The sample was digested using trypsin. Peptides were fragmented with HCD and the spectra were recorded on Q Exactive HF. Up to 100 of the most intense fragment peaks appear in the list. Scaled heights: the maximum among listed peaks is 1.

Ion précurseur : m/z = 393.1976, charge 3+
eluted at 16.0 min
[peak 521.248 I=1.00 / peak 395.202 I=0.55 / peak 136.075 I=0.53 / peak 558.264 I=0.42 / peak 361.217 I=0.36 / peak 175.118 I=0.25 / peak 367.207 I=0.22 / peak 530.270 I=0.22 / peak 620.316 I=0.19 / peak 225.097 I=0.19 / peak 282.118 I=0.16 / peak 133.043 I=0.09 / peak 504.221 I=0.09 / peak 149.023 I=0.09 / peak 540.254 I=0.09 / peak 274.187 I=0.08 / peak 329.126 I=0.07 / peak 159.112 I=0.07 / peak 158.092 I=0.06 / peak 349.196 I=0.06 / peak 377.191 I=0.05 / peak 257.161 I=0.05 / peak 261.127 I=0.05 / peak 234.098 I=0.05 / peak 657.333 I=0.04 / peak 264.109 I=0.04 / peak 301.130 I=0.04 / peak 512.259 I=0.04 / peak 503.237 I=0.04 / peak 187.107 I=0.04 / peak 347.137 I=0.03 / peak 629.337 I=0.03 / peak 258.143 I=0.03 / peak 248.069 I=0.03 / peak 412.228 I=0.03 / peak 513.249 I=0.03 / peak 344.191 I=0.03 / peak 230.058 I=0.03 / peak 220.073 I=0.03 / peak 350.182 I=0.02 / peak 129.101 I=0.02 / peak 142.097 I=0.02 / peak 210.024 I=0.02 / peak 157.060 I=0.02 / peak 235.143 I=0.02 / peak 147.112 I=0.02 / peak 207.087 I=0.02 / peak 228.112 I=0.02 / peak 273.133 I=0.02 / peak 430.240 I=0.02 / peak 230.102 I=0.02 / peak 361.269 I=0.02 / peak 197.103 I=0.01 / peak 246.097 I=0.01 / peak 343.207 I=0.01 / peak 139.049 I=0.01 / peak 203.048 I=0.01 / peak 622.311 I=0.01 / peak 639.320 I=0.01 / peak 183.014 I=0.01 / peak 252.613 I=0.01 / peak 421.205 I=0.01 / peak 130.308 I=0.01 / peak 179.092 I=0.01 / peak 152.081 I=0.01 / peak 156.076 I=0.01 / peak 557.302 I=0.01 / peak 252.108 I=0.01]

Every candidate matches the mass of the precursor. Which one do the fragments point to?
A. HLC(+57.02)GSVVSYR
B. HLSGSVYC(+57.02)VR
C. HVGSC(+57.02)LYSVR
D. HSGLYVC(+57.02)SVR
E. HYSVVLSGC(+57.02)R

D, i.e. HSGLYVC(+57.02)SVR.

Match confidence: 99%
Fragment matches:
mz,ion
175.12,y1
274.19,y2
361.22,y3
521.25,y4
261.13,y4 2+
620.32,y5
225.10,b2
282.12,b3
395.20,b4
558.26,b5
657.33,b6
158.09,y1-NH3
257.16,y2-NH3
343.21,y3-H2O
344.19,y3-NH3
503.24,y4-H2O
504.22,y4-NH3
252.61,y4-NH3 2+
207.09,b2-H2O
264.11,b3-H2O
377.19,b4-H2O
540.25,b5-H2O
639.32,b6-H2O
197.10,a2
367.21,a4
530.27,a5
629.34,a6
159.11,int(SV-CO)
187.11,int(SV)
220.07,int(C(+57.02)S-CO)
230.06,int(C(+57.02)S-H2O)
248.07,int(C(+57.02)S)
258.14,int(SGL)
329.13,int(VC(+57.02)S-H2O)
347.14,int(VC(+57.02)S)
421.21,int(SGLY)
133.04,Imm-C(cam)
136.08,Imm-Y